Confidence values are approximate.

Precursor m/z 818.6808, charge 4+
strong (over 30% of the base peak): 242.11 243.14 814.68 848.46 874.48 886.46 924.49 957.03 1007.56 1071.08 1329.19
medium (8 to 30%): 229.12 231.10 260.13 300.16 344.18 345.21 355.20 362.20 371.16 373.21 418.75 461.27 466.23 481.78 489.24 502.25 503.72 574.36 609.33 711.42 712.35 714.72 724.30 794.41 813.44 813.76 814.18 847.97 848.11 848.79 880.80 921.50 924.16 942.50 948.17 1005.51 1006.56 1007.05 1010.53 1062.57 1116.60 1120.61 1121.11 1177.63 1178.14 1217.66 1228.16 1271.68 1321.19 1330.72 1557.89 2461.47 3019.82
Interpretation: IETSALDSTNVEVAFHNILTEIYHIVSQK (prob. 0.99)
PTMs: none
Share of listed intensity explained: 72%
Backbone bonds with an ion: 20 of 28
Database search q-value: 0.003
Assigned peaks: [(229.12, "internal LD"), (231.10, "internal ET"), (242.11, "internal TSA-H2O"), (243.14, "b2"), (260.13, "internal TSA"), (300.16, "internal ALD"), (344.18, "b3"), (362.20, "y3"), (373.21, "internal TSAL"), (461.27, "y4"), (502.25, "b5"), (574.36, "y5"), (609.33, "y10^2"), (711.42, "y6"), (712.35, "b7-H2O"), (814.18, "precursor-H2O^4"), (847.97, "y14^2"), (848.11, "y22^3"), (874.48, "y7"), (886.46, "y23^3"), (921.50, "y15^2"), (924.16, "y24^3"), (924.49, "y24^3 13C"), (957.03, "y16^2"), (1006.56, "y17^2"), (1007.05, "y17^2 13C"), (1007.56, "y17^2 13C2"), (1010.53, "y27^3"), (1062.57, "y18-NH3^2"), (1071.08, "y18^2"), (1116.60, "y9"), (1120.61, "y19^2"), (1121.11, "y19^2 13C"), (1177.63, "y20^2"), (1178.14, "y20^2 13C"), (1217.66, "y10"), (1228.16, "y21^2"), (1271.68, "y22^2"), (1329.19, "y23^2")]

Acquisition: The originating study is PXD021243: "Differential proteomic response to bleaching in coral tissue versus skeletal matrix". The digesting enzyme was trypsin. Instrument = Q Exactive; fragmentation = HCD.